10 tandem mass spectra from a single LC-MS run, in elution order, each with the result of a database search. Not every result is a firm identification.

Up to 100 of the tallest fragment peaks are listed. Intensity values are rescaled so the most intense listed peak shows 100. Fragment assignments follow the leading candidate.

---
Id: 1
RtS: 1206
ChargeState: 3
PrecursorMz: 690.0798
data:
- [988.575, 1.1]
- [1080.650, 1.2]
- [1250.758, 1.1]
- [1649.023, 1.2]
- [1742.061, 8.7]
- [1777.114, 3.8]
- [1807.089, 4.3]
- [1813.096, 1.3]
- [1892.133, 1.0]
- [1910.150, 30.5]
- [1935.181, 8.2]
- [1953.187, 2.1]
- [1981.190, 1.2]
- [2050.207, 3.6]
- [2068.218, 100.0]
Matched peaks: 988.575 is y9; 1742.061 is y16; 1813.096 is y17 +A; 1910.150 is y18 +P; 1981.190 is y19 +A; 1080.650 is b11; 1250.758 is b13 +AV; 1807.089 is b18; 1935.181 is b19 +K; 1892.133 is y18-H2O; 2068.218 is precursor
Suggested sequence: SAPAPKKGSKKAVTKAQKKD
Confidence: strong

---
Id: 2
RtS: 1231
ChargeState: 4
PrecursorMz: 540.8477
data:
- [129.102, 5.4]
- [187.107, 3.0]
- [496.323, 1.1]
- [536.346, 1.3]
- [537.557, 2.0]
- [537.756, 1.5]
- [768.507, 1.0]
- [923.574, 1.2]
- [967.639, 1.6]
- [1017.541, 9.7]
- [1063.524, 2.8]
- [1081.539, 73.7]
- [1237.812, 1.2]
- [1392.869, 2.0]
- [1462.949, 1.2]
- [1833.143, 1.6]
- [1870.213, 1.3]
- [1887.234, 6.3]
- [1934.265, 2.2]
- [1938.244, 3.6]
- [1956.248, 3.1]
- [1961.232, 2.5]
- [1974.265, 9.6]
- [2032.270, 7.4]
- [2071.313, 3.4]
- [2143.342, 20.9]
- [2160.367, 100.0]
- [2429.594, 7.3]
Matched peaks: 187.107 is y2 +PA; 923.574 is y9; 1392.869 is y14; 1833.143 is y18; 1961.232 is y19 +K; 2032.270 is y20 +A; 768.507 is b7; 967.639 is b9 +AK; 1237.812 is b12 +AAK; 1462.949 is b14 +PK; 1887.234 is b18; 1974.265 is b19 +S; 2071.313 is b20 +P; 1870.213 is b18-NH3; 1956.248 is b19-H2O; 536.346 is precursor-H2O^4; 2160.367 is precursor
Suggested sequence: KAKSPKKAKAAKPKKAPKSPA
Confidence: very strong
Protein: Histone H1.4 (H1-4, P10412)

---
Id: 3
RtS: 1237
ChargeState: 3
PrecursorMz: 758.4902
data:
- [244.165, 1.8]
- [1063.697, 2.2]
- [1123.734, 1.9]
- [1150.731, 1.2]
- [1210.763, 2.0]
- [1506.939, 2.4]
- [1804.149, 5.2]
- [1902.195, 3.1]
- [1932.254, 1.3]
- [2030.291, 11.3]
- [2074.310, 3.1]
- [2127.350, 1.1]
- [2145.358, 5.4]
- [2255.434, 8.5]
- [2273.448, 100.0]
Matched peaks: 244.165 is y2 +PK; 1063.697 is y10; 1150.731 is y11 +S; 1804.149 is y17; 1932.254 is y18 +K; 2074.310 is y20 +AA; 2145.358 is y21 +A; 1123.734 is b11; 1210.763 is b12 +S; 1506.939 is b15 +PAK; 1902.195 is b19; 2030.291 is b20 +K; 2127.350 is b21 +P; 2273.448 is precursor
Suggested sequence: KAAAKPKKATKSPAKPKAVKPK
Confidence: strong
Protein: Histone H1.5 (H1-5, P16401)

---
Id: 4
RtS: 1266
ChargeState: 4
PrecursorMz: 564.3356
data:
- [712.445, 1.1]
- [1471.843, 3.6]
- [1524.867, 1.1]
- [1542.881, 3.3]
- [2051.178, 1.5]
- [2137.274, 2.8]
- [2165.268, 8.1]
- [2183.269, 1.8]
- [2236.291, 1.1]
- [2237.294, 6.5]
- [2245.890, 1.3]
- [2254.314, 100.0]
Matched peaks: 712.445 is y6; 2183.269 is y20; 1471.843 is b14; 1542.881 is b15 +A; 2165.268 is b20; 1524.867 is b15-H2O; 2137.274 is a20; 2254.314 is precursor
Suggested sequence: ARTKQTARKSTGGKAPRKQLA
Confidence: weak

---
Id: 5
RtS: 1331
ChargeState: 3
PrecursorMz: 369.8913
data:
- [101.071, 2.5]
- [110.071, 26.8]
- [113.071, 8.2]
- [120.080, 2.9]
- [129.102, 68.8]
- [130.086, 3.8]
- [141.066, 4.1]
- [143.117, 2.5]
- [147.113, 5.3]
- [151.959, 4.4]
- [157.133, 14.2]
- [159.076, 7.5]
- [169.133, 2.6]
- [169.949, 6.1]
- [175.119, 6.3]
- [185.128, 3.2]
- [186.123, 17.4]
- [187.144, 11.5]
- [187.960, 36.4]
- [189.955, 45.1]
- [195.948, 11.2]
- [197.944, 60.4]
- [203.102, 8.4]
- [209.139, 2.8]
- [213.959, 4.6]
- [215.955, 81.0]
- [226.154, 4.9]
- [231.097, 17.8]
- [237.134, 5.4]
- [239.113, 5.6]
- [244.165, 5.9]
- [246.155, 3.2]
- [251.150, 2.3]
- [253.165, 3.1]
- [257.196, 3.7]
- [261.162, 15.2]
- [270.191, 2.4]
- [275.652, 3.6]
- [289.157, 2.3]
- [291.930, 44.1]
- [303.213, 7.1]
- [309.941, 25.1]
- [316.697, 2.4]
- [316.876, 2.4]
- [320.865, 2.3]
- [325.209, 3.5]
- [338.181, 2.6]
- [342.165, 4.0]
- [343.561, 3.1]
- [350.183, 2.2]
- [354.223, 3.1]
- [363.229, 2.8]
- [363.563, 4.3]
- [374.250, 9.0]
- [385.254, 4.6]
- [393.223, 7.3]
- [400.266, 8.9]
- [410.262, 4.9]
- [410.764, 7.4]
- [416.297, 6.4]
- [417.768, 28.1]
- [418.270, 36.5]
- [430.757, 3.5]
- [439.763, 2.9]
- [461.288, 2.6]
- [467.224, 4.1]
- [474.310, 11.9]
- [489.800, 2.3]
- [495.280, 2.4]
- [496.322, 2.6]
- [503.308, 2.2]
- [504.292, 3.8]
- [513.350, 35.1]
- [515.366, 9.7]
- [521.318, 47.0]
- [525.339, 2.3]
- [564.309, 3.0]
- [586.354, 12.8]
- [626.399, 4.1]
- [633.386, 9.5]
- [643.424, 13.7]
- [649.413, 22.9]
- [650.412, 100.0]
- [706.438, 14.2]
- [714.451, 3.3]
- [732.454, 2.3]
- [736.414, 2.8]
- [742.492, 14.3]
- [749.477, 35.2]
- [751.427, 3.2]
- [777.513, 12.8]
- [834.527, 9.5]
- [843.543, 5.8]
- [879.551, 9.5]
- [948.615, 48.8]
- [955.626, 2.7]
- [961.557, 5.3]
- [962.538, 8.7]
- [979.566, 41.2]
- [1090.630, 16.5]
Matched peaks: 147.113 is y1 +K; 244.165 is y2 +P; 400.266 is y3 +R; 513.350 is y4 +I; 650.412 is y5 +H; 749.477 is y6 +V; 439.763 is y7^2 +E; 979.566 is y8 +T; 961.557 is b8; 129.102 is y1-H2O; 130.086 is y1-NH3; 226.154 is y2-H2O; 496.322 is y4-NH3; 633.386 is y5-NH3; 732.454 is y6-NH3; 430.757 is y7-H2O^2; 962.538 is y8-NH3; 342.165 is b3-NH3; 289.157 is b5-H2O^2; 467.224 is int(TEVH); 110.071 is imm(H)
Suggested sequence: KTEVHIRPK
Confidence: very strong
Protein: Cytosol aminopeptidase (LAP3, P28838)

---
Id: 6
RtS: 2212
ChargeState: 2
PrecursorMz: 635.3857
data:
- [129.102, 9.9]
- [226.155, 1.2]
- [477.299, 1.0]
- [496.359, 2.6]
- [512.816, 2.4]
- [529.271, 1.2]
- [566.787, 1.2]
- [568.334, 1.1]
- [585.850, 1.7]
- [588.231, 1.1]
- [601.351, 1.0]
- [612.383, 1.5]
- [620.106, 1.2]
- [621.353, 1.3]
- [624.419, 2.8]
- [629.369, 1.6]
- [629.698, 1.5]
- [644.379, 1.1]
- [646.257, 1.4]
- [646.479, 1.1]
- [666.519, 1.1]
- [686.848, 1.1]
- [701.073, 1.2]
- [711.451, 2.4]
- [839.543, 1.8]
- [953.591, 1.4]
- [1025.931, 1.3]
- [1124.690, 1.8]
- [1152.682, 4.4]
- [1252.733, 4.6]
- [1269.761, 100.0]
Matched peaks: 496.359 is b4; 624.419 is b5 +Q; 711.451 is b6 +S; 839.543 is b7 +K; 953.591 is b8 +N; 477.299 is b8^2; 512.816 is b9^2 +A; 1152.682 is b11 +GA; 568.334 is b11-NH3^2; 1124.690 is a11; 1269.761 is precursor
Suggested sequence: RILLQSKNAGAV
Confidence: strong
Protein: Heterogeneous nuclear ribonucleoprotein K (HNRNPK, P61978)

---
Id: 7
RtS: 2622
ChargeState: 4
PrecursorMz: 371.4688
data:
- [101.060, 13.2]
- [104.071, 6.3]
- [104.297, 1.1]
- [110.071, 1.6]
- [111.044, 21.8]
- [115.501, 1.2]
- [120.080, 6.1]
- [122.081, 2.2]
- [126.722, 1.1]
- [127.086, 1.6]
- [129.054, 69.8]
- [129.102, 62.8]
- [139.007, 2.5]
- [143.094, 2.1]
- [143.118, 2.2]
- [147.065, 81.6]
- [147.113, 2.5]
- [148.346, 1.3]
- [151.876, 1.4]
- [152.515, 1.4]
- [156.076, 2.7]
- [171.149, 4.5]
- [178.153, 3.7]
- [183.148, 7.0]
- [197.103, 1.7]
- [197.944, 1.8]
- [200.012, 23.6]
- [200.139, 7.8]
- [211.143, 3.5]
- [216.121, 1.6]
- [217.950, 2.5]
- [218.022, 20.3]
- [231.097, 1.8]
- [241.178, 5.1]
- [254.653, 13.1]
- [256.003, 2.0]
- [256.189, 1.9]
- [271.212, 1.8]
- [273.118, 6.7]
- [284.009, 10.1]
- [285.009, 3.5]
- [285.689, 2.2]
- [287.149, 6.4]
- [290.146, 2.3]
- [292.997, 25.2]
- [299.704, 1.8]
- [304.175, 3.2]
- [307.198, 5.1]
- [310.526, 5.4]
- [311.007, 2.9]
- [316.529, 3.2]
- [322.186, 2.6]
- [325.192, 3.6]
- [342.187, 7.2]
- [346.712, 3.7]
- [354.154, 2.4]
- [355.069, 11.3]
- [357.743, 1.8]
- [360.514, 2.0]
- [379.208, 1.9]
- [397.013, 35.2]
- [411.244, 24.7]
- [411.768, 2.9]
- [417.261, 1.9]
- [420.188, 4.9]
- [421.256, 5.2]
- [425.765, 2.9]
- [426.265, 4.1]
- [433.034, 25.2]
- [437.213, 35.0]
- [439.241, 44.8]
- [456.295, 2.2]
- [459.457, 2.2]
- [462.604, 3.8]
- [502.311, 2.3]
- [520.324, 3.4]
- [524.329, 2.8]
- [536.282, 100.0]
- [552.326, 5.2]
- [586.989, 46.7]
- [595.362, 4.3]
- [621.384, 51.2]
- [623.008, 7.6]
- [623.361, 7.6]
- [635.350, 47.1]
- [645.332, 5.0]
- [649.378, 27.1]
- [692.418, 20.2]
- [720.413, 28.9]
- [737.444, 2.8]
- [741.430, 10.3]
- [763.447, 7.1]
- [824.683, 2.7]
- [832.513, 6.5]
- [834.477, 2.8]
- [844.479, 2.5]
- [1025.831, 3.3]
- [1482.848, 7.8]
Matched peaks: 290.146 is y2 +RD; 437.213 is y3 +F; 536.282 is y4 +V; 635.350 is y5 +V; 763.447 is y6 +K; 834.477 is y7 +A; 462.604 is y13^3; 439.241 is b5; 649.378 is b7 +PL; 325.192 is b7^2; 720.413 is b8 +A; 316.529 is b10^3 +KV; 273.118 is y2-NH3; 420.188 is y3-NH3; 127.086 is a2; 411.244 is a5; 621.384 is a7; 692.418 is a8; 1482.848 is precursor; 342.187 is int(GRGA); 502.311 is int(VVFR); 120.080 is imm(F)
Suggested sequence: PGRGAPLAKVVFRD
Confidence: very strong
Protein: Large ribosomal subunit protein uL2 (RPL8, P62917)

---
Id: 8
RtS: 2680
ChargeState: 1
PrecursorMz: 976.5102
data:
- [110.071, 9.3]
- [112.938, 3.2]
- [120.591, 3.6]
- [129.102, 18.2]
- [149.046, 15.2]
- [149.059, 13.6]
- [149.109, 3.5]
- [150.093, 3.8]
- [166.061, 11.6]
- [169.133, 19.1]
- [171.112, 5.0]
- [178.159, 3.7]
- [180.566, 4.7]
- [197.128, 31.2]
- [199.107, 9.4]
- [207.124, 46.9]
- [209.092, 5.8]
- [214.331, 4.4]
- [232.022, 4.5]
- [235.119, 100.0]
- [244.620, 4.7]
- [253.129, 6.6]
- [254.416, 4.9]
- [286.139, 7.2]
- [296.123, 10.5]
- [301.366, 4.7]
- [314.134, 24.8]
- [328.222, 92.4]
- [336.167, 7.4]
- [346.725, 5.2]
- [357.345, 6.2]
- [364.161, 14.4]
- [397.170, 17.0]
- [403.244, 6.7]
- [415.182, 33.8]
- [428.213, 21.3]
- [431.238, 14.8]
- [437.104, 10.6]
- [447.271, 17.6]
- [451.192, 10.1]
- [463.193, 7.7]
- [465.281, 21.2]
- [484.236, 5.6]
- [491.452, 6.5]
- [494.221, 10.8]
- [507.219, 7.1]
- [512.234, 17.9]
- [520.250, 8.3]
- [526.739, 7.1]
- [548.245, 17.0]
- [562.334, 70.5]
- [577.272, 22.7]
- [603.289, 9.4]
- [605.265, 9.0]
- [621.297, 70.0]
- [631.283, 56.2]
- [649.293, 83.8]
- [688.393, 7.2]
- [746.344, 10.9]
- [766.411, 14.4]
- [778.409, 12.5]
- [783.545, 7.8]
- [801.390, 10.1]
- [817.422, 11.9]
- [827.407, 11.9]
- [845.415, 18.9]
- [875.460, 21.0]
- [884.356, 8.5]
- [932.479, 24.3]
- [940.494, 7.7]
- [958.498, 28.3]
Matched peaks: 328.222 is y3 +PVL; 465.281 is y4 +H; 562.334 is y5 +P; 778.409 is y7 +SE; 875.460 is y8 +P; 199.107 is b2 +TP; 286.139 is b3 +S; 415.182 is b4 +E; 512.234 is b5 +P; 649.293 is b6 +H; 746.344 is b7 +P; 845.415 is b8 +V; 447.271 is y4-H2O; 397.170 is b4-H2O; 494.221 is b5-H2O; 631.283 is b6-H2O; 827.407 is b8-H2O; 171.112 is a2; 484.236 is a5; 621.297 is a6; 817.422 is a8; 958.498 is precursor-H2O; 169.133 is int(PV-CO); 197.128 is int(PV); 207.124 is int(PH-CO); 235.119 is int(PH); 296.123 is int(PSE-H2O); 314.134 is int(PSE); 364.161 is int(EPH); 431.238 is int(PHPV); 451.192 is int(SEPH); 548.245 is int(PSEPH); 110.071 is imm(H)
Suggested sequence: TPSEPHPVL
Confidence: very strong
Protein: YTH domain-containing family protein 2 (YTHDF2, Q9Y5A9)

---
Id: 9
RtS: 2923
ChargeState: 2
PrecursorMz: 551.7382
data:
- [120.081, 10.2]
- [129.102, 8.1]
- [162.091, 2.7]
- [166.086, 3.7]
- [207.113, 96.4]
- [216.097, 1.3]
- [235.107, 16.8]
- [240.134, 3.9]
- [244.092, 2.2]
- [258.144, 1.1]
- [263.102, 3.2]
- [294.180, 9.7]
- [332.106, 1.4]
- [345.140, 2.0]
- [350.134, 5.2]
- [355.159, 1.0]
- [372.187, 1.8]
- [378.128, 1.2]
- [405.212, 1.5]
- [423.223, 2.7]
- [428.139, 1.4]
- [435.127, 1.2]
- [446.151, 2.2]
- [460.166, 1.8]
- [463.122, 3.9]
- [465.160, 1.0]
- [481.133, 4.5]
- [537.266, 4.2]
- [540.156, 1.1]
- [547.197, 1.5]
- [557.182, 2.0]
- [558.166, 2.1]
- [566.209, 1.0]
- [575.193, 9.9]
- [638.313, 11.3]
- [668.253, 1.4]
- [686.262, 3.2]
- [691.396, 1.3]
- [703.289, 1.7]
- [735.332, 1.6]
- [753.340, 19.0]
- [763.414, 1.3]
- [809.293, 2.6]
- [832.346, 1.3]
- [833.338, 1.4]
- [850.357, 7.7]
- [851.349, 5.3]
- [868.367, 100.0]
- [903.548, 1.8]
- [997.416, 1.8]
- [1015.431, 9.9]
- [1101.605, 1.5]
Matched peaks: 166.086 is y1 +F; 294.180 is y2 +K; 423.223 is y3 +E; 537.266 is y4 +N; 638.313 is y5 +T; 753.340 is y6 +D; 868.367 is y7 +D; 1015.431 is y8 +F; 235.107 is b2 +SF; 350.134 is b3 +D; 465.160 is b4 +D; 566.209 is b5 +T; 809.293 is b7 +NE; 405.212 is y3-H2O; 735.332 is y6-H2O; 850.357 is y7-H2O; 997.416 is y8-H2O; 207.113 is a2; 216.097 is int(TN); 240.134 is int(EK-H2O); 244.092 is int(NE); 258.144 is int(EK); 263.102 is int(FD); 332.106 is int(DDT); 345.140 is int(TNE); 372.187 is int(NEK); 378.128 is int(FDD); 446.151 is int(DDTN); 460.166 is int(DTNE); 120.081 is imm(F)
Suggested sequence: SFDDTNEKF
Confidence: very strong
Protein: Zinc finger BED domain-containing protein 4 (ZBED4, O75132)

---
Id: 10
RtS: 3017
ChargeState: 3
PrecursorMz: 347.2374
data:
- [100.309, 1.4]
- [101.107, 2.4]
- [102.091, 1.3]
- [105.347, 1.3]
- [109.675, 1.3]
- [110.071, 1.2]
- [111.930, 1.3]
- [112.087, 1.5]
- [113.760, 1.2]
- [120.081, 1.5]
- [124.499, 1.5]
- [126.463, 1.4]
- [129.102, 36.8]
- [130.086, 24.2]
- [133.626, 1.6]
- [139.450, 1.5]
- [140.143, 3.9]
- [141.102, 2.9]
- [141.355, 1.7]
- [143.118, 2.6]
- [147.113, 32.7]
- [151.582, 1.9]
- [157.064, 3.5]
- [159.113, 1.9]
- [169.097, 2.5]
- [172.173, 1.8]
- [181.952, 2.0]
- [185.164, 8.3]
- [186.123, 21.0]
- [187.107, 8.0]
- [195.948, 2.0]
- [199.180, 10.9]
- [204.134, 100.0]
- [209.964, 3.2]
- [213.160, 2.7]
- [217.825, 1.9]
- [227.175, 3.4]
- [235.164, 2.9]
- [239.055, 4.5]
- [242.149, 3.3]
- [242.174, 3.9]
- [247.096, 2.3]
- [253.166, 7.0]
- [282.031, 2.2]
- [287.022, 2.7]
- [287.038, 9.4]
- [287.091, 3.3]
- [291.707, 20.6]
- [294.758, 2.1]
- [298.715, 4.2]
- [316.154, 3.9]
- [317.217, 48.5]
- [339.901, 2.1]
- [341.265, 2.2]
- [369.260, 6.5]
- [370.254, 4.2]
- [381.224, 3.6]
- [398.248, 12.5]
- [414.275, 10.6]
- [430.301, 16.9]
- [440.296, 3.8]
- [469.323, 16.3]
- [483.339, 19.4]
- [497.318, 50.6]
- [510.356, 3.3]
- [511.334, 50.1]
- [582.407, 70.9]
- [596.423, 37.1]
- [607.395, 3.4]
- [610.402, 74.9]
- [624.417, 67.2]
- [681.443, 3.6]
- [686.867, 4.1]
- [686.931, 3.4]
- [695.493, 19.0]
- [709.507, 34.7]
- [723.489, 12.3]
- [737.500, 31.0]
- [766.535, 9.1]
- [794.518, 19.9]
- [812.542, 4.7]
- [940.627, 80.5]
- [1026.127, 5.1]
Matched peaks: 147.113 is y1 +K; 204.134 is y2 +G; 317.217 is y3 +L; 159.113 is y3^2; 430.301 is y4 +L; 414.275 is y8^2; 940.627 is y9 +L; 213.160 is b2 +VL; 369.260 is b3 +R; 440.296 is b4 +A; 497.318 is b5 +G; 610.402 is b6 +L; 723.489 is b7 +L; 129.102 is y1-H2O; 130.086 is y1-NH3; 186.123 is y2-H2O; 187.107 is y2-NH3; 185.164 is a2; 341.265 is a3; 469.323 is a5; 582.407 is a6; 695.493 is a7; 199.180 is int(LL-CO); 227.175 is int(LL); 242.149 is int(AGL); 398.248 is int(LRAG); 101.107 is imm(K); 112.087 is imm(R-NH3)
Suggested sequence: VLRAGLLLGK
Confidence: very strong
Protein: Probable RNA/DNA demethylase ALKBH6 (ALKBH6, Q3KRA9)

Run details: Organism: Homo sapiens. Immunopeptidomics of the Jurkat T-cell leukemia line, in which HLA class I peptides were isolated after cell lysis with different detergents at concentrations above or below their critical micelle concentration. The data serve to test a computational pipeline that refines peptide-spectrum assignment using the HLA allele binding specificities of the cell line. Recorded for this sample: strain: Jurkat; material: cells; health: T-cell acute lymphoblastic leukemia; treatment: lysis with sodium deoxycholate; dose: 0.25% (w/v); extract: HLA class I immunoprecipitation (W6/32); fraction: pooled even fractions. Take into account that no protease digestion was applied to these peptides. The instrument used was Orbitrap Fusion Lumos.